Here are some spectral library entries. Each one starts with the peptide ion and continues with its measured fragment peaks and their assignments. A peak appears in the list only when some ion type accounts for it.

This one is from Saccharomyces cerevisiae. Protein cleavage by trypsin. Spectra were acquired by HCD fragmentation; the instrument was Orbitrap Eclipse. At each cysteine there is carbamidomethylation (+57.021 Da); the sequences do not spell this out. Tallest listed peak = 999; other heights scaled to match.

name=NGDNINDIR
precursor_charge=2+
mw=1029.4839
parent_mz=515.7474
No.;m/e;rel. int.;annotation
1;172.071;191;b2
2;175.118;234;y1
3;287.097;107;b3
4;288.202;999;y2
5;401.142;104;b4
6;403.227;185;y3
7;630.354;253;y5
8;727.364;125;y6-NH3
9;744.397;417;y6
10;859.424;382;y7
11;916.446;189;y8
Estimated probability: 99%

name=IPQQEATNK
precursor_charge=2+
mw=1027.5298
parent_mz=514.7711
No.;m/e;rel. int.;annotation
1;211.143;40;b2
2;226.117;149;int(PQ)
3;261.154;25;y2
4;362.201;38;y3
5;400.700;30;y7-H2O 2+
6;433.237;40;y4
7;449.223;32;y8-H2O 2+
8;449.716;125;y8-NH3 2+
9;458.229;999;y8 2+
10;483.217;26;int(PQQE)
11;562.285;57;y5
12;673.312;52;y6-NH3
13;690.340;118;y6
14;801.377;66;y7-NH3
15;818.399;127;y7
16;915.451;169;y8
Estimated probability: 99%